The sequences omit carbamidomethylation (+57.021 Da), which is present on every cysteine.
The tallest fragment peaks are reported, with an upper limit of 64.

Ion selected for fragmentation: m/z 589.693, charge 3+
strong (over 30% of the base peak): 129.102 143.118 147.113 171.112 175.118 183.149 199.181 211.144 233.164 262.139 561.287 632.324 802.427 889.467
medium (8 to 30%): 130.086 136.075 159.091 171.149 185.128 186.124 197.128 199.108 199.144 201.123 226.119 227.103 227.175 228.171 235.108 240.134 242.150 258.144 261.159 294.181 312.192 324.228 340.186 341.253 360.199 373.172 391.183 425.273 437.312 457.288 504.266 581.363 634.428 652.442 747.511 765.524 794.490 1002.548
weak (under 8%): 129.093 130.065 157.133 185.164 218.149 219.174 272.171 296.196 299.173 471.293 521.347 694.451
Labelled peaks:
- y1, 147.113
- y2, 262.139
- y3, 391.183
- y4, 504.266
- y5, 561.287
- y6, 632.324
- y8, 802.427
- y9, 889.467
- y10, 1002.548
- b2, 228.171
- b6, 652.442
- b7, 765.524
- y1-H2O, 129.102
- y1-NH3, 130.086
- y3-H2O, 373.172
- b2-NH3, 211.144
- b3-NH3, 312.192
- b5-H2O, 521.347
- b6-H2O, 634.428
- b7-H2O, 747.511
- internal LSG-H2O, 240.134
- internal GLA, 242.150
- internal LSG, 258.144
- internal GLAG, 299.173
- internal PIL, 324.228
- internal TPIL, 425.273
- internal PILI, 437.312
Proposed peptide: VKTPILILSGLAGIEDK (prob. 99%)
Modifications: none
Elemental formula: C81H143N19O24
Measured neutral mass: 1766.057 Da

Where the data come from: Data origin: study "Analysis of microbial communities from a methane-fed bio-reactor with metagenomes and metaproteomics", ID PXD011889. Microbial communities from a methane-fed bioreactor using selenate as the electron acceptor were studied to link community members to methane oxidation and selenate reduction. Metagenomes from biological replicates served as the protein database for metaproteomic detection of expressed proteins. Sample conditions: organism: bioreactor microbial community (Methylocystis, Pseudoxanthomonas, Meiothermus); treatment: methane with selenate as electron acceptor. Protease used: trypsin. MS instrument: Q Exactive Plus | fragmentation: HCD.